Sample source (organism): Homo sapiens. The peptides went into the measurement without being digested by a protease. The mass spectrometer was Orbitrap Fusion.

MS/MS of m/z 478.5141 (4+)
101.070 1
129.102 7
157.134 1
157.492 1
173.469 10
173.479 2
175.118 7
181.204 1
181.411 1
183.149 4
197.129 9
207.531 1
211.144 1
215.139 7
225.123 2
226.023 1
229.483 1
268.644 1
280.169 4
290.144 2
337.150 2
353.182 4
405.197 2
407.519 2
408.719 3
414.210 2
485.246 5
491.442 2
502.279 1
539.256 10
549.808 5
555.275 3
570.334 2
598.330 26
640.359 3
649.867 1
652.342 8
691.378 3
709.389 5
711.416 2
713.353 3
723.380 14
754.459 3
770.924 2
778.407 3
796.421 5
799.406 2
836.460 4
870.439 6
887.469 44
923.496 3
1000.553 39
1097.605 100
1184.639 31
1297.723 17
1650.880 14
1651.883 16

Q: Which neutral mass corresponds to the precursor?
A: Result 1910.027 Da; calc: (m/z − 1.00728) × 4.

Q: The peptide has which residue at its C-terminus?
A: It is arginine (R).

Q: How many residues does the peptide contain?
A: 16 residues in total.

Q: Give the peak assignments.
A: y1 +R (175.118), y2 +D (290.144), y4 2+ +LR (280.169), y6 2+ +QE (408.719), y7 +A (887.469), y8 +L (1000.553), y9 +P (1097.605), y10 +S (1184.639), y11 +L (1297.723), y13 2+ +DK (770.924), y6-NH3 (799.406), y7-NH3 (870.439), y11-H2O 2+ (640.359), y14-H2O (1650.880), y14-NH3 (1651.883), b2-H2O (225.123), b3-H2O (353.182), b6-H2O (709.389), b7-H2O (796.421), a2 (215.139), int PL-CO (183.149), int PL (211.144), Q immonium (101.070)

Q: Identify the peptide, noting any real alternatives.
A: ELQDKLSPLAQELRDR - 99%

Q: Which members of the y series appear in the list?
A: y1, y2, y4, y6, y7, y8, y9, y10, y11 and y13.

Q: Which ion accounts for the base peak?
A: Ion: y9. m/z: 1097.605. Corresponds to the last 9 residues (PLAQELRDR), charge 1+.

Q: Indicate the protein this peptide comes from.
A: Apolipoprotein A-I (APOA1, P15497, Bos taurus), residues 159 to 174.